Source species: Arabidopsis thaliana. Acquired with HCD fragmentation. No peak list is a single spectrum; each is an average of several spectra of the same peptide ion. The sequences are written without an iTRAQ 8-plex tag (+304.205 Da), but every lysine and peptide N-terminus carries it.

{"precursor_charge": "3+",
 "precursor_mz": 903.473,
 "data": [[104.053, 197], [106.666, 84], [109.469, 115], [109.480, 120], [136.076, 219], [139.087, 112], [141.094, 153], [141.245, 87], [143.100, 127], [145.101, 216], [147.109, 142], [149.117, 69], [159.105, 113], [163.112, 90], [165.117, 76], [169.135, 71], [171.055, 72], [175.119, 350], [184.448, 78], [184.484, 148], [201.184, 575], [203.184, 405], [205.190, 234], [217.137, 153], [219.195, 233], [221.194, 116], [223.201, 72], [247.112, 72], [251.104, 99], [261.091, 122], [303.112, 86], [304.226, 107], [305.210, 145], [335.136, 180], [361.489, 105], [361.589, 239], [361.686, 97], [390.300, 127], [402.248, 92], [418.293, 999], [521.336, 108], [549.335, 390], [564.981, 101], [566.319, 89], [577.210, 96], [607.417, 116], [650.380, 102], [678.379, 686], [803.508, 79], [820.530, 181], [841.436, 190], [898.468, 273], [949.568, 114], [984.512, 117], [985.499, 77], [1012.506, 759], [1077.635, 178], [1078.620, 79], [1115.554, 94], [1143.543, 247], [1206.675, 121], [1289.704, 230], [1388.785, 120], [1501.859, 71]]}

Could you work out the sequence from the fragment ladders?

The precursor at m/z 903.473, charge 3+, has a neutral mass of 2707.397 Da.

The y series goes from the C-terminus, and its starting value is water plus a proton (19.018):
y1 175.119: +156.101 = R
y2 607.417: +432.298 = K(+304.21)
y4 820.530: +213.113 = tentatively G + R, or N + V, order unknown
y5 949.568: +129.038 = E
y6 1077.635: +128.067 = Q
y7 1206.675: +129.040 = E
From the last y ion up to MH+: 1501.73 = an open gap

Beginning at a proton (1.007), read the b ions from the N-terminus:
b1 418.293: +417.286 = L/I with the terminal +304.21
b2 549.335: +131.042 = M
b3 678.379: +129.044 = E
b4 841.436: +163.057 = Y
b5 898.468: +57.032 = G
b6 1012.506: +114.038 = N
b7 1143.543: +131.037 = M

Given the precursor mass, the b ion at 1143.543 and the y ion at 1206.675 break bonds that are 359.19 apart: an open gap

Result: LMEYGNM[359.19]EQE[213.113]KR, incomplete where a mass is shown. L is written for L/I.

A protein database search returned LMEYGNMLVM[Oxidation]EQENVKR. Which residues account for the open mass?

Gap 359.19 -> LVM[Oxidation] (359.188)
Gap 213.113 -> NV (213.111)
Whole peptide: calculated 2707.396 Da, measured 2707.397.

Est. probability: 95%
Peaks accounted for:
418.293 → b1+
1012.506 → b6+
678.379 → b3+
549.335 → b2+
175.119 → y1+
898.468 → b5+
1143.543 → b7+
1289.704 → y8-CH4SO+
136.076 → Imm-Y
104.053 → Imm-M
841.436 → b4+
820.530 → y4+
335.136 → int(YGN)
1077.635 → y6+
305.210 → cleaved tag
390.300 → a1+
261.091 → int(ME)
1206.675 → y7+
1388.785 → y9-CH4SO+
984.512 → a6+
607.417 → y2+
949.568 → y5+
521.336 → a2+
650.380 → a3+
1115.554 → a7+
402.248 → y4-NH3++
303.112 → int(GNM)
803.508 → y4-NH3+
1078.620 → y6+ isotope
985.499 → a6+ isotope
247.112 → int(VM[Oxidation])
1501.859 → y10-CH4SO+